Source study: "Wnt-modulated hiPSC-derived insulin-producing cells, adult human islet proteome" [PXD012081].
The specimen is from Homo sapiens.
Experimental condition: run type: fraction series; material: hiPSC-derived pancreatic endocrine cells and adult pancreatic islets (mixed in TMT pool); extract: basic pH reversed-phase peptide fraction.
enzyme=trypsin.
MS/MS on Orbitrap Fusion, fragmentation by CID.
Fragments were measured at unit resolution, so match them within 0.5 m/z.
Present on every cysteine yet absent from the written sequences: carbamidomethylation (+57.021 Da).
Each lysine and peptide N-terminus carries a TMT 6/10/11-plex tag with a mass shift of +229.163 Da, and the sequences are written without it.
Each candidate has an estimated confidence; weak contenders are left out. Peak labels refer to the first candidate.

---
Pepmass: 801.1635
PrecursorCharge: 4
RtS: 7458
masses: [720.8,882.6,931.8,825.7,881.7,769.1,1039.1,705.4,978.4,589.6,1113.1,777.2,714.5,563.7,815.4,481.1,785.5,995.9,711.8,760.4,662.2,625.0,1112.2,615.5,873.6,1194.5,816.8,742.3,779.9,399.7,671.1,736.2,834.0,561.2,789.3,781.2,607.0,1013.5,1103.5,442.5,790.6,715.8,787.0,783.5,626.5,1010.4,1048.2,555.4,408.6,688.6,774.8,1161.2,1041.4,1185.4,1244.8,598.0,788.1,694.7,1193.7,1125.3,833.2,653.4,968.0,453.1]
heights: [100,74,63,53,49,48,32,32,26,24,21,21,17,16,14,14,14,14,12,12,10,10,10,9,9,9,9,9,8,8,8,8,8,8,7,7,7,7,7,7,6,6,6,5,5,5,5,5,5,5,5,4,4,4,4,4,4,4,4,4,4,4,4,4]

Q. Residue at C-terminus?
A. R, arginine.

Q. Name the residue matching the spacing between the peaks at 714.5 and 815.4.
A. Gap 100.9: threonine (T), residue mass 101.0.

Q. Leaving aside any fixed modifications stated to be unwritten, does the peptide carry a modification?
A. Reportable modification: yes; oxidation on M8.

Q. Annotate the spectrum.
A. y8++ 589.6, y9++ +A 625.0, y11++ +QC 769.1, y12++ +I 825.7, y13++ +L 881.7, y14++ +V 931.8, y15++ +Q 995.9, y16++ +S 1039.1, y17+++ +M[+15.9949] 742.3, y19++ +TY 1244.8, b4+ 615.5, b5+ +V 714.5, b6+ +T 815.4, b7+ +Y 978.4, b12++ 777.2, b9-H2O+ or y18++ 1194.5

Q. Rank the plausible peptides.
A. TLGNVTYM[+15.9949]SQVLIQCAGSEEKNER
Reliability: 99%
Alternative assignments: -

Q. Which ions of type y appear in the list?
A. y8, y9, y11, y12, y13, y14, y15, y16, y17 and y19.